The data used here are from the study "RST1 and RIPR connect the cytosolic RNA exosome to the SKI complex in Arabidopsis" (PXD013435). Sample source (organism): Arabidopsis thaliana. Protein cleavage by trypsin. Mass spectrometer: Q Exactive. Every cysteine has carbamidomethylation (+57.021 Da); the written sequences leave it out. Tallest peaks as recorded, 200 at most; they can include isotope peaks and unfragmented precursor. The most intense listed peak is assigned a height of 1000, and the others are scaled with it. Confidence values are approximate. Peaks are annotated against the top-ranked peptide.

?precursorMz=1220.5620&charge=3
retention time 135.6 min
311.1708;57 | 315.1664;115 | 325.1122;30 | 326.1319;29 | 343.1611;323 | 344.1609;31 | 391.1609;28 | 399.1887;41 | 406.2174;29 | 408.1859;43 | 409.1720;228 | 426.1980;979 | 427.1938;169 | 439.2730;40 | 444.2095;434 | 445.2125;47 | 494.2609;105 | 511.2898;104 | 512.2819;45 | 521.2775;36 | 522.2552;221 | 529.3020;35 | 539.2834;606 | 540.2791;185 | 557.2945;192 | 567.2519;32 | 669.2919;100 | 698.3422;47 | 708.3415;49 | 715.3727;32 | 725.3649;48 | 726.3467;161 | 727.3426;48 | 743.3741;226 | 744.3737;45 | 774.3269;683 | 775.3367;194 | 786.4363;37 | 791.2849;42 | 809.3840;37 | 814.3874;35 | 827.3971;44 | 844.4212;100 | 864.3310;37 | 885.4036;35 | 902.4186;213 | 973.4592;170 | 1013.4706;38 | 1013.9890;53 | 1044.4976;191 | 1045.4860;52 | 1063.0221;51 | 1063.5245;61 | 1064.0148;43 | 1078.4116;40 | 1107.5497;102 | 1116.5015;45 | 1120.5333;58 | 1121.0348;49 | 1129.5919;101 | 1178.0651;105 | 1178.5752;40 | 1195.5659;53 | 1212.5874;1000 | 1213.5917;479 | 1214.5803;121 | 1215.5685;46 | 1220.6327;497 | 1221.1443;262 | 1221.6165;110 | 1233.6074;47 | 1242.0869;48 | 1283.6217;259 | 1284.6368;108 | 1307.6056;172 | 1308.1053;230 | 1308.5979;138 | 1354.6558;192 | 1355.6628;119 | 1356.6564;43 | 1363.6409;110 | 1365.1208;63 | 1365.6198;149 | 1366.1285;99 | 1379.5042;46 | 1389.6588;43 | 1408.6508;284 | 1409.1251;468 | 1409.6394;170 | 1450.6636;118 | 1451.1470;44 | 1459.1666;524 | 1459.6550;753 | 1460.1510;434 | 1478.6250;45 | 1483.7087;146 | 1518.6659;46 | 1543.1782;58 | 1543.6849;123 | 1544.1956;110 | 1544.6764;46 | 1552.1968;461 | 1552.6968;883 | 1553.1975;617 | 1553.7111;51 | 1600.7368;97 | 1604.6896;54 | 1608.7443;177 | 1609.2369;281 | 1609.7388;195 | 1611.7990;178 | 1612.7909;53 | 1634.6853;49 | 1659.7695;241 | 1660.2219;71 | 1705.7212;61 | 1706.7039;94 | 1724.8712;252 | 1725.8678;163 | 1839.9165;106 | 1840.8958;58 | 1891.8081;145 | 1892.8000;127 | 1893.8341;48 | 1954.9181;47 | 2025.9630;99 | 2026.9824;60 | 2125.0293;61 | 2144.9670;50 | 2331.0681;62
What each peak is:
y7	774.3269
y8 +K	902.4186
y9 +A	973.4592
y10 +A	1044.4976
y12 +PA	1212.5874
y13 +A	1283.6217
y14 +A	1354.6558
y15 +E	1483.7087
y16 +K	1611.7990
y17 +I	1724.8712
y18 +D	1839.9165
y19 +D	1954.9181
y20 +A	2025.9630
y20(2+)	1013.4706
y21 +V	2125.0293
y21(2+)	1063.0221
y22(2+) +D	1120.5333
y23(2+) +D	1178.0651
y24(2+) +Q	1242.0869
y25(2+) +M	1307.6056
y26(2+) +D	1365.1208
y27(2+) +S	1408.6508
y28(2+) +T	1459.1666
y29(2+) +W	1552.1968
y30(2+) +L	1608.7443
b3 +DNL	343.1611
b4 +T	444.2095
b5 +L	557.2945
b6 +W	743.3741
b7 +T	844.4212
b14	1634.6853
b15 +A	1705.7212
y8-NH3	885.4036
y12-NH3	1195.5659
y28-NH3(2+)	1450.6636
y29-H2O(2+)	1543.1782
y29-NH3(2+)	1543.6849
b3-NH3	326.1319
b4-H2O	426.1980
b5-H2O	539.2834
b6-H2O	725.3649
b6-NH3	726.3467
b7-NH3	827.3971
a3	315.1664
a5	529.3020
precursor-H2O(3+)	1214.5803
internal AAPA	311.1708
b3 isotope	344.1609
b4 isotope	445.2125
b6 isotope	744.3737
y7 isotope	775.3367
y21(2+) isotope	1063.5245
y22(2+) isotope	1121.0348
y23(2+) isotope	1178.5752
y12 isotope	1213.5917
y25(2+) isotope	1308.1053
y25(2+) 2nd isotope	1308.5979
y14 isotope	1355.6628
y14 2nd isotope	1356.6564
y26(2+) isotope	1365.6198
y26(2+) 2nd isotope	1366.1285
y29-NH3(2+) isotope	1544.1956
y29(2+) isotope	1552.6968
y29(2+) 2nd isotope	1553.1975
y29(2+) 3rd isotope	1553.7111
y30(2+) isotope	1609.2369
y30(2+) 2nd isotope	1609.7388
y16 isotope	1612.7909
y17 isotope	1725.8678
y20 isotope	2026.9824
Candidates, best first:
* DNLTLWTSDMQDDVADDIKEAAPAAAKPADEQQS: 99%
PTMs: none
Chemical formula: C153H239N41O61S
Monoisotopic mass: 3658.6581 Da
Cleavages seen: 24 of 33
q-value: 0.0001
Order taken from the database: D1-L3, P23-A24, P28-S34